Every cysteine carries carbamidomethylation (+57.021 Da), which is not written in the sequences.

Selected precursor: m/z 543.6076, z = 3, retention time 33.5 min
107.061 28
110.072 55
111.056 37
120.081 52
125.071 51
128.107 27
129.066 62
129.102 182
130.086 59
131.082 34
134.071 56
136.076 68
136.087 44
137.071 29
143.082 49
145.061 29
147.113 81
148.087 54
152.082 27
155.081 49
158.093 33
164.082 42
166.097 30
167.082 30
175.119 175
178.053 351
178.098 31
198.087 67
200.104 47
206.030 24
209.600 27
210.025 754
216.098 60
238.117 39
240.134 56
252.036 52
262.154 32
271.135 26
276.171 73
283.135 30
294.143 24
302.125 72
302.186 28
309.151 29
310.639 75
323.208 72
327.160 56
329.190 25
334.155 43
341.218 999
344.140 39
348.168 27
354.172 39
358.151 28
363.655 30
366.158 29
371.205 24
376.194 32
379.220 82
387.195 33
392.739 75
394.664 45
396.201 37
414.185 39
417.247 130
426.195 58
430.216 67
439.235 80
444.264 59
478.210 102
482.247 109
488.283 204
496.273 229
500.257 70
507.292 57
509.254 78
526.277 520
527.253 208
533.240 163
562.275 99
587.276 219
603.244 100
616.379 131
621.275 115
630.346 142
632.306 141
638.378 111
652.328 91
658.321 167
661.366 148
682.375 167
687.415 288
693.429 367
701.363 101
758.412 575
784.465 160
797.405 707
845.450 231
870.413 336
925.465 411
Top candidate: TPEQM(+15.99)QGGPAFKPPK, high, 90%
Precursor error: -1.1 ppm
Matched intensity: 18%
Neutral mass: 1627.801 Da
Order taken from the database: T1-M5, Q6-G8, F11-K12
Matched peaks: imm F = 120.081 | y1-H2O = 129.102 | y1-NH3 = 130.086 | y1 = 147.113 | y3-H2O = 323.208 | y3 = 341.218 | y7^2+ = 392.739 | b5 = 603.244 | y5 = 616.379 | y6 = 687.415 | y7 = 784.465

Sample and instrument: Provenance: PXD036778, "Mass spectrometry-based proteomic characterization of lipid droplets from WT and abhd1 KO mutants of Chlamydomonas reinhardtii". Sample: Chlamydomonas reinhardtii. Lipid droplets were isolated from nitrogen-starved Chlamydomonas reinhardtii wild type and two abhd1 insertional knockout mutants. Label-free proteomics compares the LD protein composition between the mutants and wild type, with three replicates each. Lipid droplets isolated by sucrose gradient flotation from French-press lysed N-starved cells, detergent and salt washed, trypsin digested, nanoLC-MS/MS on Q Exactive HF, label-free. Sample details: material: isolated lipid droplets; treatment: nitrogen starvation; genotype: wild type. The digest was prepared with trypsin. Instrument used: Q Exactive HF.